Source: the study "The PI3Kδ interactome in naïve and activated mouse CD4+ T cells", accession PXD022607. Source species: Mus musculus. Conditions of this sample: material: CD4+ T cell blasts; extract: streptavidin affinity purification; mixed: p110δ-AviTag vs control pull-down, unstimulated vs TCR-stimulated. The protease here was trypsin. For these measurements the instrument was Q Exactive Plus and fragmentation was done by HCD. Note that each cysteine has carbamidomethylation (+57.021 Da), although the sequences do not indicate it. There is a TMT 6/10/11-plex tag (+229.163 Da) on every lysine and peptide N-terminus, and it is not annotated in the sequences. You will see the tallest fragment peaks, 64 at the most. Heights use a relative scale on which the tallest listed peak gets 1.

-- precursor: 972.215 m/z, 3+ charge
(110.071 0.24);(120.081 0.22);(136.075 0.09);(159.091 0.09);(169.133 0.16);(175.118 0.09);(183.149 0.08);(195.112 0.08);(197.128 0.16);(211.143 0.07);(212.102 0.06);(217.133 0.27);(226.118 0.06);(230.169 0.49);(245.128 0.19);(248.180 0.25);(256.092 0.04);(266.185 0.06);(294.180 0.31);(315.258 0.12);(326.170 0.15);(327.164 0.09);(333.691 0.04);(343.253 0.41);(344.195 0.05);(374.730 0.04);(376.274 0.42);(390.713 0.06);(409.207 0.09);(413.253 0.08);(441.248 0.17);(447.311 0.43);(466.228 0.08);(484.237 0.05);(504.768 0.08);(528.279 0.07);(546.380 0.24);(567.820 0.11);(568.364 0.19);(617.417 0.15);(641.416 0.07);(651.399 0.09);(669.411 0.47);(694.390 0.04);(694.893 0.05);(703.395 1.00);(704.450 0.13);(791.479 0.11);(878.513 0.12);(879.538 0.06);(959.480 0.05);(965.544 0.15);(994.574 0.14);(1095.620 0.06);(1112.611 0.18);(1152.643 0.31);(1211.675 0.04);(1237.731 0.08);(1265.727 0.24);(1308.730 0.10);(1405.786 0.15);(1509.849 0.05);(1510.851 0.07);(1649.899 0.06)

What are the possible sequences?
LPQTPLDTGIPFPPVFSSSSAVAK
Confidence: firm

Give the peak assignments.
703.395 → y12(2+)
230.169 → intact tag
669.411 → b4
447.311 → y2
376.274 → y1
343.253 → b1
294.180 → int(PPV)
1152.643 → b9
217.133 → int(PF-CO)
546.380 → y3
1265.727 → b10
120.081 → imm. F
568.364 → b3
245.128 → int(PF)
1112.611 → y9
441.248 → int(FPPV)
197.128 → int(PV)
169.133 → int(PV-CO)
617.417 → y4
965.544 → y8
326.170 → int(PLD)
1405.786 → y12
994.574 → b7
704.450 → y5
878.513 → y7
315.258 → a1
791.479 → y6
1308.730 → y11
651.399 → b4-H2O
327.164 → int(PQT)
1237.731 → a10
195.112 → int(PP)
183.149 → int(PL-CO)
528.279 → int(PPVFS)
211.143 → int(PL)
641.416 → a4
1510.851 → b12 M+1
226.118 → int(PQ)
1095.620 → b8
1649.899 → y14
1509.849 → b12
484.237 → int(PLDTG)
694.893 → y12-H2O(2+) M+1
344.195 → int(PVF)
694.390 → y12-H2O(2+)
1211.675 → y10

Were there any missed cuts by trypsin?
Zero.